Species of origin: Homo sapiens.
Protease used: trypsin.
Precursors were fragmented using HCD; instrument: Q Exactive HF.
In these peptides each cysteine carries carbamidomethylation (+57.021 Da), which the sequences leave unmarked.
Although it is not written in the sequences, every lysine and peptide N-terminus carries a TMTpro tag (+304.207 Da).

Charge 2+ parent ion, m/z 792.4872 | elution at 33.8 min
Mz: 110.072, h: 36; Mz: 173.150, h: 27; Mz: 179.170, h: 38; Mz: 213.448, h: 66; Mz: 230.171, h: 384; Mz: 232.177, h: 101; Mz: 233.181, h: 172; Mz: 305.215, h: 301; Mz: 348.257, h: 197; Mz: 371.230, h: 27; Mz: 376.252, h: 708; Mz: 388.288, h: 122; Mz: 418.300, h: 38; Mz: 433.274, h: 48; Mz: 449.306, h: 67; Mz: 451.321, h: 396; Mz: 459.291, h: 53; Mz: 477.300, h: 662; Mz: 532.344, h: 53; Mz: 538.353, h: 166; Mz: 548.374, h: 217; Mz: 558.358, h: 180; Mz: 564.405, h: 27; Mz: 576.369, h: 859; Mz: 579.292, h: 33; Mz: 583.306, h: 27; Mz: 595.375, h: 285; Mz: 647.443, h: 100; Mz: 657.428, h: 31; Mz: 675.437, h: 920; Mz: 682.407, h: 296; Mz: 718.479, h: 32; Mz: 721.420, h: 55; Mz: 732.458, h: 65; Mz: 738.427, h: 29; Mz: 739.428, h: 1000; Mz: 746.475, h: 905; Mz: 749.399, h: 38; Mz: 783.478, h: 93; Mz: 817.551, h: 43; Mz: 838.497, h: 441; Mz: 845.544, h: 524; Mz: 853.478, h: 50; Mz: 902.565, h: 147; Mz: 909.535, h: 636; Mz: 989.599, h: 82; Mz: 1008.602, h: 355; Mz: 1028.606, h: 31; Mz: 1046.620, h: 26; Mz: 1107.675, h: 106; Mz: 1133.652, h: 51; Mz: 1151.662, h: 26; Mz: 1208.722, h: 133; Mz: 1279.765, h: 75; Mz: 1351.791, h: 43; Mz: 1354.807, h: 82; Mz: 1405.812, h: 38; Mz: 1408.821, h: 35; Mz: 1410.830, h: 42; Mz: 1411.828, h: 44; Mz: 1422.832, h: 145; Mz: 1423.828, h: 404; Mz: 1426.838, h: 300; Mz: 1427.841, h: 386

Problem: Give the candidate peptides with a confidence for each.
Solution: ATVVAVGSGSK
ID confidence: very high, 99%

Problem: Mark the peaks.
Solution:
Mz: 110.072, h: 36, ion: ?; Mz: 173.150, h: 27, ion: ?; Mz: 179.170, h: 38, ion: ?; Mz: 213.448, h: 66, ion: ?; Mz: 230.171, h: 384, ion: ?; Mz: 232.177, h: 101, ion: ?; Mz: 233.181, h: 172, ion: ?; Mz: 305.215, h: 301, ion: cleaved tag; Mz: 348.257, h: 197, ion: a1; Mz: 371.230, h: 27, ion: TVVA internal; Mz: 376.252, h: 708, ion: b1; Mz: 388.288, h: 122, ion: ?; Mz: 418.300, h: 38, ion: ?; Mz: 433.274, h: 48, ion: ?; Mz: 449.306, h: 67, ion: a2; Mz: 451.321, h: 396, ion: y1; Mz: 459.291, h: 53, ion: b2-H2O; Mz: 477.300, h: 662, ion: b2; Mz: 532.344, h: 53, ion: ?; Mz: 538.353, h: 166, ion: y2; Mz: 548.374, h: 217, ion: a3; Mz: 558.358, h: 180, ion: b3-H2O; Mz: 564.405, h: 27, ion: ?; Mz: 576.369, h: 859, ion: b3; Mz: 579.292, h: 33, ion: ?; Mz: 583.306, h: 27, ion: ?; Mz: 595.375, h: 285, ion: y3; Mz: 647.443, h: 100, ion: a4; Mz: 657.428, h: 31, ion: b4-H2O; Mz: 675.437, h: 920, ion: b4; Mz: 682.407, h: 296, ion: y4; Mz: 718.479, h: 32, ion: a5; Mz: 721.420, h: 55, ion: y5-H2O; Mz: 732.458, h: 65, ion: ?; Mz: 738.427, h: 29, ion: ?; Mz: 739.428, h: 1000, ion: y5; Mz: 746.475, h: 905, ion: b5; Mz: 749.399, h: 38, ion: ?; Mz: 783.478, h: 93, ion: p-H2O++; Mz: 817.551, h: 43, ion: a6; Mz: 838.497, h: 441, ion: y6; Mz: 845.544, h: 524, ion: b6; Mz: 853.478, h: 50, ion: ?; Mz: 902.565, h: 147, ion: b7; Mz: 909.535, h: 636, ion: y7; Mz: 989.599, h: 82, ion: b8; Mz: 1008.602, h: 355, ion: y8; Mz: 1028.606, h: 31, ion: b9-H2O; Mz: 1046.620, h: 26, ion: b9; Mz: 1107.675, h: 106, ion: y9; Mz: 1133.652, h: 51, ion: b10; Mz: 1151.662, h: 26, ion: ?; Mz: 1208.722, h: 133, ion: y10; Mz: 1279.765, h: 75, ion: ?; Mz: 1351.791, h: 43, ion: ?; Mz: 1354.807, h: 82, ion: ?; Mz: 1405.812, h: 38, ion: ?; Mz: 1408.821, h: 35, ion: ?; Mz: 1410.830, h: 42, ion: ?; Mz: 1411.828, h: 44, ion: ?; Mz: 1422.832, h: 145, ion: ?; Mz: 1423.828, h: 404, ion: ?; Mz: 1426.838, h: 300, ion: ?; Mz: 1427.841, h: 386, ion: ?

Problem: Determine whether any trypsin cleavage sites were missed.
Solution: Missed cleavages: none.

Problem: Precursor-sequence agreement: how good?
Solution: The calculated value is m/z 792.4843, and the resulting error is +3.7 ppm.

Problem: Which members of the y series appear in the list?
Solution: y1, y2, y3, y4, y5, y6, y7, y8, y9 and y10.

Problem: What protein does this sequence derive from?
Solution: 10 kDa heat shock protein, mitochondrial (HSPE1, P61604), residues 44 to 54.